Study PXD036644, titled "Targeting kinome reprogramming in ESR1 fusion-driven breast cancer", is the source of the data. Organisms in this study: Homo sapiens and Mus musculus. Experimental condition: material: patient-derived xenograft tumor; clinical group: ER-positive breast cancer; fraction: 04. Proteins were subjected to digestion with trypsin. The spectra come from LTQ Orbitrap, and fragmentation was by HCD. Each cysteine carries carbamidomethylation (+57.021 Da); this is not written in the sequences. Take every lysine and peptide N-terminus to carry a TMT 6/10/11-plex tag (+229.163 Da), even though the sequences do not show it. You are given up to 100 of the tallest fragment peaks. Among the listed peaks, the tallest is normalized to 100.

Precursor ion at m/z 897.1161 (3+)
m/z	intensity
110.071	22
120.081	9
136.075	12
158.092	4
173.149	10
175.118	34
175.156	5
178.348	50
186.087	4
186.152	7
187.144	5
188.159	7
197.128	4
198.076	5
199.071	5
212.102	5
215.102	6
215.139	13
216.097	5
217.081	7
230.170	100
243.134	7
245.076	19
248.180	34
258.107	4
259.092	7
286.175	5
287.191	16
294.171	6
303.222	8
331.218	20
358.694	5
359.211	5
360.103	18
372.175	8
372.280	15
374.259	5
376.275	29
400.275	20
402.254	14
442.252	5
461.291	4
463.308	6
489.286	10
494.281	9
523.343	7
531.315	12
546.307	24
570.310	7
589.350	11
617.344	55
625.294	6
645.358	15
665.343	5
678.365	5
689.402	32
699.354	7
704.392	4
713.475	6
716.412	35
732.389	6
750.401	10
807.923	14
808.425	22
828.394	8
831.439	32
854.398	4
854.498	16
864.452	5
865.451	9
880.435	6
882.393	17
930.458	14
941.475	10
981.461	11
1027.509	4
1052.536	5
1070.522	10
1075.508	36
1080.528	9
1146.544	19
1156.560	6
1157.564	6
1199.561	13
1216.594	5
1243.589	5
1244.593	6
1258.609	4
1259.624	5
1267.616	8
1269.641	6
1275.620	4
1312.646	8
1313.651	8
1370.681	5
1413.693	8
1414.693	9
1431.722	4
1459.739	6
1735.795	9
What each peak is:
175.118 y1 +R
294.171 y4^2 +QQR
358.694 y5^2 +E
1216.594 y9
665.343 y10^2 +L
807.923 y13^2 +ALT
331.218 b1 +T
402.254 b2 +A
489.286 b3 +S
546.307 b4 +G
617.344 b5 +A
716.412 b6 +V
831.439 b7 +D
1075.508 b9 +ED
1146.544 b10 +A
1259.624 b11 +L
158.092 y1-17
442.252 y3-17
570.310 y4-17
699.354 y5-17
828.394 y6-17
941.475 y7-17
1070.522 y8-17
1199.561 y9-17
1312.646 y10-17
1413.693 y11-17
303.222 a1
374.259 a2
461.291 a3
589.350 a5
216.097 int(ASG)
286.175 int(ALT)
360.103 int(DED)
372.175 int(LEE)
230.170 cleaved tag
808.425 y13^2 13C
1313.651 y10-17 13C
1414.693 y11-17 13C
Suggested sequence: TASGAVDEDALTLEELEEQQRR (99%)
Modifications: only the fixed ones
Theoretical neutral mass: 2688.3405 Da
Error: -5.2 ppm
Protein: Zinc finger CCHC domain-containing protein 8 (ZCCHC8, Q6NZY4)
Protein positions: 505-526
Organism: Homo sapiens